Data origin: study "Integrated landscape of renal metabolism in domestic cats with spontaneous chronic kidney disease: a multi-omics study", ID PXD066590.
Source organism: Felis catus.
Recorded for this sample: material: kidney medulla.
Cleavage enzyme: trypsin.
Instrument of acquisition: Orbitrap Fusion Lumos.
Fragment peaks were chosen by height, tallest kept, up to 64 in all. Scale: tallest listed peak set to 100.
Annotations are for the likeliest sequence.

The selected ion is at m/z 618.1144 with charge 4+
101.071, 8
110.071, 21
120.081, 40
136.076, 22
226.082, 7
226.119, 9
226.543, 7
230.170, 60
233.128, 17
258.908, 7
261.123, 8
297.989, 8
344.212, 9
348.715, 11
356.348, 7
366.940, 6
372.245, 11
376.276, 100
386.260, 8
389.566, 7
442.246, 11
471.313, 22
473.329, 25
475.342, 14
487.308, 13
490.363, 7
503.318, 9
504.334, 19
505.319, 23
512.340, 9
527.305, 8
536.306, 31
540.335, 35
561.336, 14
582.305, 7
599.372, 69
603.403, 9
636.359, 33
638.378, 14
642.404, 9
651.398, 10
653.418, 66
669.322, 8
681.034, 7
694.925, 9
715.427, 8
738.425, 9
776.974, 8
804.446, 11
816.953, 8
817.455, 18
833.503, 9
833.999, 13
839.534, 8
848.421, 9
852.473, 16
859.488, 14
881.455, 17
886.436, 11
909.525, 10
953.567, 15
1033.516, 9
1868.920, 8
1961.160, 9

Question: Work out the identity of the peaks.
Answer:
- 230.170: cleaved tag
- 344.212: b2
- 376.276: y1
- 487.308: y2-H2O
- 505.319: y2
- 512.340: a4
- 540.335: b4
- 636.359: y3
- 638.378: y7(2+)
- 653.418: b5
- 694.925: y8(2+)
- 804.446: y5
- 816.953: y10(2+)
- 833.503: b12(2+)
- 833.999: b12(2+) iso1
- 852.473: y11(2+)

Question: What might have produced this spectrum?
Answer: [TMT6plex]-GGPVILADEIK[TMT6plex]NPAMEK[TMT6plex]
How sure: 99%

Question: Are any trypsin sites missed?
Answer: No cut occurred after K11, so the count is 1.